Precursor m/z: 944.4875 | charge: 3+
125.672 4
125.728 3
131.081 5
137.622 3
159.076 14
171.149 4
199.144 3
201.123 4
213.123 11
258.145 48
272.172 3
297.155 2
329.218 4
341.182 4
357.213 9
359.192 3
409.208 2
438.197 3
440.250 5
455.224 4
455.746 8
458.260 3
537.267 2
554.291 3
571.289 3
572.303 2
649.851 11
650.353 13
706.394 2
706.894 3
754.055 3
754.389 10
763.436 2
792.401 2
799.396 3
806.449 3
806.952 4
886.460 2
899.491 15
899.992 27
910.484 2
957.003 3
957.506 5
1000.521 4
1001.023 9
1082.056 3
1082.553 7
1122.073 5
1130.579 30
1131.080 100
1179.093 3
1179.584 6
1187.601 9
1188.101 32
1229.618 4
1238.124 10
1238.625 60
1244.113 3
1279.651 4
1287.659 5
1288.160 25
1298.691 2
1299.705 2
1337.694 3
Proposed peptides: {"SAVVTNPYSDWSLLPYKPSNPSRPR": "firm, 99%"}
PTMs: none
Elemental formula: C128H195N35O38
Precursor mass error: +0.2 ppm
Share of listed intensity explained: 49%
Protein match: Concanavalin A-like lectin/glucanase, subgroup (A0A0F7SFR5)
Protein positions: 130-154
Species: Phaffia rhodozyma
Measured neutral mass: 2830.441 Da
Order not shown by the fragments: S1-A2, S12-L13, P15-K17, P18-R23, P24-R25
Assigned peaks: 272.172 is y2 | 910.484 is y8 | 455.746 is y8²⁺ | 1298.691 is y11 | 649.851 is y11²⁺ | 706.394 is y12²⁺ | 806.449 is y14²⁺ | 899.491 is y15²⁺ | 957.003 is y16²⁺ | 1000.521 is y17²⁺ | 1082.056 is y18²⁺ | 1130.579 is y19²⁺ | 1187.601 is y20²⁺ | 1238.124 is y21²⁺ | 1287.659 is y22²⁺ | 159.076 is b2 | 258.145 is b3 | 357.213 is b4 | 458.260 is b5 | 572.303 is b6 | 1122.073 is y19-NH3²⁺ | 1179.093 is y20-NH3²⁺ | 1229.618 is y21-NH3²⁺ | 440.250 is b5-H2O | 554.291 is b6-H2O | 131.081 is a2 | 329.218 is a4 | 650.353 is y11²⁺ M+1 | 706.894 is y12²⁺ M+1 | 806.952 is y14²⁺ M+1 | 899.992 is y15²⁺ M+1 | 957.506 is y16²⁺ M+1 | 1001.023 is y17²⁺ M+1 | 1082.553 is y18²⁺ M+1 | 1179.584 is y20-NH3²⁺ M+1 | 1299.705 is y11 M+1

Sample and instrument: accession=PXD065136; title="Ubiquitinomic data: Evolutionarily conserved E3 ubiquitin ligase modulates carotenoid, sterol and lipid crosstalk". Derived from Phaffia rhodozyma. The sample: strain: CBS 6938; material: cells; time: 12 h culture; extract: K-ε-GG ubiquitin remnant peptide enrichment. Protease for the digest: trypsin. Instrument: Q Exactive HF-X, HCD.